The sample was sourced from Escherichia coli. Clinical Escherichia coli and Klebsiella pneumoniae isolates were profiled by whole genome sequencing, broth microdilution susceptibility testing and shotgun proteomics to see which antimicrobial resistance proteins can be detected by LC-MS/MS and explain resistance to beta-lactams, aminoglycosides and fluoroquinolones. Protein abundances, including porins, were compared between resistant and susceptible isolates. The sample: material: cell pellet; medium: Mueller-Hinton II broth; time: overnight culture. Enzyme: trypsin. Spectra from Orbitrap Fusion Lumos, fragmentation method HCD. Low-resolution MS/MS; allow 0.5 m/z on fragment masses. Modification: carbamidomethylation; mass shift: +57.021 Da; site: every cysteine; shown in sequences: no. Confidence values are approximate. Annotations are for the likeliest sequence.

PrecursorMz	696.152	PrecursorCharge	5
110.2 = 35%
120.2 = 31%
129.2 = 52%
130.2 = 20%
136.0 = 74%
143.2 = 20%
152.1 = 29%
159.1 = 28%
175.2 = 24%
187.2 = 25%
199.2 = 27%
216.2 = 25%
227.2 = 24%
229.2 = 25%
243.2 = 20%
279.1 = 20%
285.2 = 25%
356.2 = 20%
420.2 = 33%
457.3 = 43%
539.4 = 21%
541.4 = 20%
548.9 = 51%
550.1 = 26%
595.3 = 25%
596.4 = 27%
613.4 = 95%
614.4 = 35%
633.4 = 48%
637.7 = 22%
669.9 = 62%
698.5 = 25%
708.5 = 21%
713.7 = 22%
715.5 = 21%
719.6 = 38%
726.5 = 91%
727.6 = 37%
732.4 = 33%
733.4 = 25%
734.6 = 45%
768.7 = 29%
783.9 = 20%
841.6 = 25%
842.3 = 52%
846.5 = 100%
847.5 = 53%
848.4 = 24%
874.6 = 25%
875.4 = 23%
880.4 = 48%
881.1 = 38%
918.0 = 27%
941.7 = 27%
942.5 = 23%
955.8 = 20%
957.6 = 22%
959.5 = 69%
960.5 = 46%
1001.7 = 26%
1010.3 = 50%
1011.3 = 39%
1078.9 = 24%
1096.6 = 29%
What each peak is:
175.2 y1
420.2 y3
633.4 y5
732.4 y6
846.5 y7
959.5 y8
1096.6 y9
548.9 y9(2+)
669.9 y12(2+)
734.6 y13(2+)
783.9 y14(2+)
841.6 y15(2+)
941.7 y17(2+)
1010.3 y18(2+)
1078.9 y19(2+)
719.6 y19(3+)
768.7 y20(3+)
880.4 y23(3+)
918.0 y24(3+)
457.3 b4
229.2 b4(2+)
613.4 b6
726.5 b7
637.7 b17(3+)
539.4 b5-NH3
595.3 b6-H2O
596.4 b6-NH3
708.5 b7-H2O
698.5 a7
955.8 y25(3+) or b17(2+)
110.2 immonium H
120.2 immonium F
136.0 immonium Y
614.4 b6 M+1
727.6 b7 M+1
847.5 y7 M+1
960.5 y8 M+1
Proposed sequence: KTNLVGLLDGYFHHEADVEGGQHLNVNVMNR, 99%
Molecular formula: C151H234N46O47S
Calculated mass: 3475.7055 Da
Intensity explained: 68%
Backbone bonds with an ion: 19 of 30
Source protein: PFL-like enzyme TdcE (tdcE, P42632)
Residues: 687-717
Order not shown by the fragments: K1-L4, V5-G6, D9-Y11, E15-A16, G20-Q22, N27-V28, M29-N30